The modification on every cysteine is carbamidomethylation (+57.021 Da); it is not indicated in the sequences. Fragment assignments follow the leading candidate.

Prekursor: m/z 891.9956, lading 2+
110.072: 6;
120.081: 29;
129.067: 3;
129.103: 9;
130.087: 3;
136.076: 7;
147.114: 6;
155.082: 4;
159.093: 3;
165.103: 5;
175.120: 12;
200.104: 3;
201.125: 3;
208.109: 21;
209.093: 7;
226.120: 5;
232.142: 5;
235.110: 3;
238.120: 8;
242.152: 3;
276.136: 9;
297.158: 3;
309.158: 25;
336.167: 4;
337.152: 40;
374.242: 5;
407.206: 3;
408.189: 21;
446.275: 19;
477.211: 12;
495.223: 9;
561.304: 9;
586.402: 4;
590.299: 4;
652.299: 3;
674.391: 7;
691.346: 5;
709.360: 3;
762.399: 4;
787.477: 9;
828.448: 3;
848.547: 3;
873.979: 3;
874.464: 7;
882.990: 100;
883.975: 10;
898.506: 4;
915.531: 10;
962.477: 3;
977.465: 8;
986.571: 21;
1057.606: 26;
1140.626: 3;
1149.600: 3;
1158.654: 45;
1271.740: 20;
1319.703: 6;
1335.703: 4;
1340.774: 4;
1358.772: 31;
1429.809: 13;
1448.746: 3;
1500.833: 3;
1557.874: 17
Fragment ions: {"GA internal": 129.067, "PG internal": 155.082, "y(1)": 175.120, "AQ internal": 200.104, "SL internal": 201.125, "b(2)-H2O": 208.109, "b(2)-NH3": 209.093, "b(2)": 226.120, "y(2)": 232.142, "QL internal": 242.152, "PGAA internal": 297.158, "b(4)-H2O": 336.167, "b(4)-NH3": 337.152, "b(5)-H2O": 407.206, "b(5)-NH3": 408.189, "y(4)": 446.275, "b(6)-NH3": 495.223, "y(5)": 561.304, "y(6)": 674.391, "b(8)-NH3": 709.360, "y(7)": 787.477, "prec-H2O++": 882.990, "y(8)-NH3": 898.506, "y(8)": 915.531, "y(9)": 986.571, "y(10)": 1057.606, "y(11)": 1158.654, "y(12)": 1271.740, "b(14)-H2O": 1319.703, "y(13)": 1358.772, "y(14)": 1429.809, "y(16)": 1557.874}
Proposed sequence: QPGAASLTAAQLLDTLGR
Est. probability: 0.99
Alternatives: -
Chemical formula: C76H131N23O26
Precursor mass error: +7.3 ppm
Share of listed intensity explained: 70%
Bond coverage: 14 of 17
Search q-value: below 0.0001
Source protein: Protein FAM83H (FAM83H, Q6ZRV2)
Residues: 808-825
Order taken from the database: Q1-P2, G3-A4, T15-L16

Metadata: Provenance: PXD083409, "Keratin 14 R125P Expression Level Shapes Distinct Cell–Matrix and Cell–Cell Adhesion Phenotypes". The sample was obtained from Homo sapiens. Recorded for this sample: material: integrin adhesion complexes from keratinocytes; time: 72 h culture; extract: DTBP-crosslinked integrin adhesion complex isolation, in-gel trypsin digestion. Digest: trypsin. Note that the instrument was Q Exactive HF.